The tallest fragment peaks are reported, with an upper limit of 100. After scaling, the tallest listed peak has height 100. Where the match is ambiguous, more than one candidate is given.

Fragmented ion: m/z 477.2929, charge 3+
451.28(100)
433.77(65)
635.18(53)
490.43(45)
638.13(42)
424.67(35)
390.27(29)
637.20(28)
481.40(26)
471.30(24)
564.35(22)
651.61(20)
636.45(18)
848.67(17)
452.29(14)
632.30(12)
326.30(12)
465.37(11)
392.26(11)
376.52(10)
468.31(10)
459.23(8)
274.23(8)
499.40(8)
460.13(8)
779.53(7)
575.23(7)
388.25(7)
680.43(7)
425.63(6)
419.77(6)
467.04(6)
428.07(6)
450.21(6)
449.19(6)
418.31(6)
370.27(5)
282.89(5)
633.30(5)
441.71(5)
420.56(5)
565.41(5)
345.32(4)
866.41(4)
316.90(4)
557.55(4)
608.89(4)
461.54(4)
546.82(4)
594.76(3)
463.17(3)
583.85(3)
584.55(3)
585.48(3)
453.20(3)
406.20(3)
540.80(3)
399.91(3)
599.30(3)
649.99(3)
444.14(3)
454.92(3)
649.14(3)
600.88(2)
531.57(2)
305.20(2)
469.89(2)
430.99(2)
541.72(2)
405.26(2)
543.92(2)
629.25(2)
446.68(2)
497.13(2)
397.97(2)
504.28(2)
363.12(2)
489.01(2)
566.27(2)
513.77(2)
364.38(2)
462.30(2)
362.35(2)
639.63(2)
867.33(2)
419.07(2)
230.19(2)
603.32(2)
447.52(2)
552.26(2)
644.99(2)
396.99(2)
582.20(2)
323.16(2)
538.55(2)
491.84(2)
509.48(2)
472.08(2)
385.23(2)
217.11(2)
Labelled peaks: 451.28 y1 +K[TMTpro], 564.35 y2 +L, 326.30 y3++ +S, 499.40 y7++, 504.28 b2 +[TMTpro]-QA, 575.23 b3 +A, 632.30 b4 +G, 390.27 b5++ +F, 866.41 b6 +S, 433.77 b6++, 490.43 b7++ +L, 424.67 b6-H2O++, 481.40 b7-H2O++, 405.26 a1, 471.30 prec-H2O+++, 452.29 y1 iso1, 565.41 y2 iso1, 867.33 b6 iso1
Call: [TMTpro]-QAAGFSLK[TMTpro]
Probability correct: 0.99
Other contenders: n/a
Matched intensity: 47%; Cleavages seen: 7 of 7; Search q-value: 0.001; Organism: Mus musculus; Order not shown by the fragments: none

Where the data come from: The material is from Mus musculus. A TMTpro 16-plex reference sample built from liver proteomes of eight genetically divergent mouse strains serves as a standard to measure reporter-ion interference, using peptides carrying strain-specific missense variants. The same mixed standard was injected in triplicate with three acquisition methods (high-resolution MS2, SPS-MS3, real-time-search MS3), each with and without FAIMS ion mobility. Sample details: material: liver; mixed channels: liver from 8 mouse strains (129S1/SvImJ, A/J, C57BL/6J, CAST/EiJ, NOD/ShiLtJ, NZO/HlLtJ, PWK/PhJ, WSB/EiJ). Digestion: trypsin. Acquisition details: instrument Orbitrap Eclipse, fragmentation CID. The fragment scans are low resolution (about ±0.5 m/z).